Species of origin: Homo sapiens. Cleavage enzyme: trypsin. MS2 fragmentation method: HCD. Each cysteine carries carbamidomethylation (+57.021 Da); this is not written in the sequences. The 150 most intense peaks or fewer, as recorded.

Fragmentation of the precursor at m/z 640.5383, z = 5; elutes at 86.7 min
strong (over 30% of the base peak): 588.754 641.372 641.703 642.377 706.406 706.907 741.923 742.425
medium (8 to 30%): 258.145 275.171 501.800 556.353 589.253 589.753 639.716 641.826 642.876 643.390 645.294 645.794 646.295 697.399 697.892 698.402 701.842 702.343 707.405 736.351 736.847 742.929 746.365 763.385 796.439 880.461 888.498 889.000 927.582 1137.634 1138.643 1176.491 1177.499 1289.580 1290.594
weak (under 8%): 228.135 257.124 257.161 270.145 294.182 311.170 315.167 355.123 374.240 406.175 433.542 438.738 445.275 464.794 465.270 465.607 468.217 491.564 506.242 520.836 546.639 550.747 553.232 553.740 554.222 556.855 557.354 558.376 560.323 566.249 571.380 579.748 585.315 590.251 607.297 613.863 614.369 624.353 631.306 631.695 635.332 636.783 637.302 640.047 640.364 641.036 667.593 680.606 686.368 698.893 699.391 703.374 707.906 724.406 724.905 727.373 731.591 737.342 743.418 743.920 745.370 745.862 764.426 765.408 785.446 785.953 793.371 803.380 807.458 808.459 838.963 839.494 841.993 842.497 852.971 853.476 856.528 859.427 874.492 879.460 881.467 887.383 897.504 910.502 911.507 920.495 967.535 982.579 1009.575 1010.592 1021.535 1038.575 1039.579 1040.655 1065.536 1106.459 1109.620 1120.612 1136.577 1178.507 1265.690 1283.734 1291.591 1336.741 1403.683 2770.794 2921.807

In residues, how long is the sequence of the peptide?
30 residues long.

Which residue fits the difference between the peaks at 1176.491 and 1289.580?
Observed 113.089, residue mass 113.084, matched to leucine or isoleucine (L/I).

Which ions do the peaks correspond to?
275.171 -> y2 +QK; 374.240 -> y3 +V; 445.275 -> y4 +A; 856.528 -> y8; 927.582 -> y9 +A; 1040.655 -> y10 +L; 520.836 -> y10^2; 556.353 -> y11^2 +A; 613.863 -> y12^2 +D; 1283.734 -> y13 +G; 706.406 -> y14^2 +Q; 741.923 -> y15^2 +A; 311.170 -> b3 +NPV; 887.383 -> b7; 553.232 -> b9^2 +SM; 1176.491 -> b10 +A; 588.754 -> b10^2; 1289.580 -> b11 +L; 645.294 -> b11^2; 701.842 -> b12^2 +L; 257.161 -> y2-H2O; 258.145 -> y2-NH3; 839.494 -> y8-NH3; 697.399 -> y14-H2O^2; 697.892 -> y14-NH3^2; 579.748 -> b10-H2O^2; 636.783 -> b11-NH3^2; 736.351 -> b13-H2O^2; 736.847 -> b13-NH3^2; 793.371 -> b14-H2O^2; 228.135 -> NL internal; 257.124 -> AQG internal; 315.167 -> LSN internal; 556.855 -> y11^2 M+1; 557.354 -> y11^2 M+2; 589.253 -> b10^2 M+1; 589.753 -> b10^2 M+2; 590.251 -> b10^2 M+3; 614.369 -> y12^2 M+1; 645.794 -> b11^2 M+1; 646.295 -> b11^2 M+2; 702.343 -> b12^2 M+1; 706.907 -> y14^2 M+1; 707.405 -> y14^2 M+2; 707.906 -> y14^2 M+3; 737.342 -> b13-NH3^2 M+1; 742.425 -> y15^2 M+1; 742.929 -> y15^2 M+2; 1177.499 -> b10 M+1; 1178.507 -> b10 M+2; 1290.594 -> b11 M+1; 1291.591 -> b11 M+2

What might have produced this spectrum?
NPVCREMSMALLSNLAQGDALAARAIAVQK
Match confidence: 99%